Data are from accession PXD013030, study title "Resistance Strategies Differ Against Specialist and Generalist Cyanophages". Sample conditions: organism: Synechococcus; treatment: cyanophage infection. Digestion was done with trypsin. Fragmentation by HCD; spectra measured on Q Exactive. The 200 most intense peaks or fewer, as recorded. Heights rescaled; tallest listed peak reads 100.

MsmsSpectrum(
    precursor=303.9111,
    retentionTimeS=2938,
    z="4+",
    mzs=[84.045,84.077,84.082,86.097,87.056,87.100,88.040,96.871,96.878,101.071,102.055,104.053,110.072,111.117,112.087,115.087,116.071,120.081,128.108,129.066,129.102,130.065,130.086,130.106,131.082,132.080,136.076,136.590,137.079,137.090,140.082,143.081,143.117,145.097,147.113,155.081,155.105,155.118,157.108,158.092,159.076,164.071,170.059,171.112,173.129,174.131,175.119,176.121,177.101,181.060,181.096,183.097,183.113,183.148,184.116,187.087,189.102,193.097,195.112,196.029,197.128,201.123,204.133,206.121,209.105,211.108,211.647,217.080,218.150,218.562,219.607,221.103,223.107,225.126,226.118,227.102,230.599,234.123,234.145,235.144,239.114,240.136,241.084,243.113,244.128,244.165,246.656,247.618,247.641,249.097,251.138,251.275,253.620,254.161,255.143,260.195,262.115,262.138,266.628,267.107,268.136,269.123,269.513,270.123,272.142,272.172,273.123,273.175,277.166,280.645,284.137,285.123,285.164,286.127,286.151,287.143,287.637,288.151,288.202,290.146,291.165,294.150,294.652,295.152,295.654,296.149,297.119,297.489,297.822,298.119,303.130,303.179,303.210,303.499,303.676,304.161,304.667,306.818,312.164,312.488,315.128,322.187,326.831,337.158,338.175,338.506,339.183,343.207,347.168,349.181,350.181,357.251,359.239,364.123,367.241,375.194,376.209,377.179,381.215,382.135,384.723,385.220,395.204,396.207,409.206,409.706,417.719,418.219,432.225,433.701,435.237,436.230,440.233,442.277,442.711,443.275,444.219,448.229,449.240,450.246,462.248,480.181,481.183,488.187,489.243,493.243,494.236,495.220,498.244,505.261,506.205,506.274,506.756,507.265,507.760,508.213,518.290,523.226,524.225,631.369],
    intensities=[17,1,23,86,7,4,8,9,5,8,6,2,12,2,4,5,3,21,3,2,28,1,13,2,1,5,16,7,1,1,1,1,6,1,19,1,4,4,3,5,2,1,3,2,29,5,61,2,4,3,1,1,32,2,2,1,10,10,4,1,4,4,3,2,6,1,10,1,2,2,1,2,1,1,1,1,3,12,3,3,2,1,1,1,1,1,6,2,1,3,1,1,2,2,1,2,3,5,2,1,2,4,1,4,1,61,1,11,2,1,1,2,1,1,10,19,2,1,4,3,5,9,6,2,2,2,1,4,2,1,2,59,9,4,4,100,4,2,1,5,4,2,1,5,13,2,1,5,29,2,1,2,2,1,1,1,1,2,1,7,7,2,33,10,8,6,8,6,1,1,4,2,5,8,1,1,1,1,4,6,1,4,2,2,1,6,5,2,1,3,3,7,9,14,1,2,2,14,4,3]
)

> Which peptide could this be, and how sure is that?
SIDEHIQKDK
Chance of being right: 99%

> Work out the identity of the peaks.
| m/z | ion |
|---|---|
| 147.113 | y1 |
| 262.138 | y2 |
| 518.290 | y4 |
| 631.369 | y5 |
| 384.723 | y6^2 |
| 449.240 | y7^2 |
| 225.126 | y7^4 |
| 506.756 | y8^2 |
| 338.175 | y8^3 |
| 201.123 | b2 |
| 129.102 | y1-H2O |
| 130.086 | y1-NH3 |
| 244.128 | y2-H2O |
| 251.138 | y4-NH3^2 |
| 376.209 | y6-NH3^2 |
| 440.233 | y7-H2O^2 |
| 498.244 | y8-NH3^2 |
| 183.113 | b2-H2O |
| 173.129 | a2 |
| 288.151 | a3 |
| 364.123 | internal DEH-H2O |
| 382.135 | internal DEH |
| 495.220 | internal IDEH |
| 84.045 | Imm-E-H2O |
| 84.082 | Imm-K-NH3 |
| 86.097 | Imm-L/I |
| 88.040 | Imm-D |
| 101.071 | Imm-Q |
| 102.055 | Imm-E |
| 110.072 | Imm-H |
| 87.100 | Imm-L/I isotope |
| 130.106 | y1-H2O isotope |
| 174.131 | a2 isotope |
| 184.116 | b2-H2O isotope |
| 338.506 | y8^3 isotope |
| 385.220 | y6^2 isotope |